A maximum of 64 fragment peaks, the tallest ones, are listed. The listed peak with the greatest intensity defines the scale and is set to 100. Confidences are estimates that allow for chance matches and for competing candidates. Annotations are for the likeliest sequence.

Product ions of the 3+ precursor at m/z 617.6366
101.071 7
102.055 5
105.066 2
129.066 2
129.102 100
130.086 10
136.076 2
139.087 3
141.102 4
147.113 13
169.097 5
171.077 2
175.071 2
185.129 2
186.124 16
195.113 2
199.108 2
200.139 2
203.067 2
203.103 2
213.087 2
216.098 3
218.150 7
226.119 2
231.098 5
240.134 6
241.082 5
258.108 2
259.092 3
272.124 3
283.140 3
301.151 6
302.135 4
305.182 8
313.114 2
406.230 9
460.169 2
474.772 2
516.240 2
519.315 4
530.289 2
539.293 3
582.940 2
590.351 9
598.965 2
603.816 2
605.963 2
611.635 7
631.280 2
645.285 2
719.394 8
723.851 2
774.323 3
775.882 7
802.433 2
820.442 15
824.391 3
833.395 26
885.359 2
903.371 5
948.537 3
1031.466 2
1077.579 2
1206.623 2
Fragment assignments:
147.113,y1 +K
218.150,y2 +A
305.182,y3 +S
406.230,y4 +T
519.315,y5 +L
590.351,y6 +A
719.394,y7 +E
820.442,y8 +T
948.537,y9 +K
474.772,y9^2
1077.579,y10 +E
539.293,y10^2
1206.623,y11 +E
603.816,y11^2
775.882,y14^2 +SQE
833.395,y15^2 +D
186.124,b2 +GK
301.151,b3 +D
516.240,b5 +SQ
645.285,b6 +E
774.323,b7 +E
903.371,b8 +E
1031.466,b9 +K
631.280,b11^2 +TE
129.102,y1-H2O
130.086,y1-NH3
200.139,y2-H2O
802.433,y8-H2O
530.289,y10-H2O^2
723.851,y13-NH3^2
824.391,y15-H2O^2
169.097,b2-NH3
283.140,b3-H2O
885.359,b8-H2O
611.635,precursor-H2O^3
175.071,DS-CO internal
185.129,AL internal
203.067,DS internal
203.103,TE-CO internal
213.087,TE-H2O internal
216.098,SQ internal
231.098,TE internal
241.082,EE-H2O internal
258.108,QE internal
259.092,EE internal
302.135,TEA internal
460.169,DSQE internal
101.071,imm Q
102.055,imm E
Top candidate: GKDSQEEEKTEALTSAK [secure]
Formula: C75H127N21O33 | Theoretical neutral mass: 1849.8905 Da | Cleavages seen: 14 of 16 | Protein match: Gelsolin (GSN, P06396) | Location: 712-728 | Protein's organism: Homo sapiens | Observed mass: 1849.888 Da

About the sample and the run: The specimen is from Homo sapiens. The sample: material: plasma; extract: strong anion exchange eluate, 0.4 M NaCl, chondroitinase ABC; method: Q Exactive, HCD. Tandem mass spectra were obtained by HCD.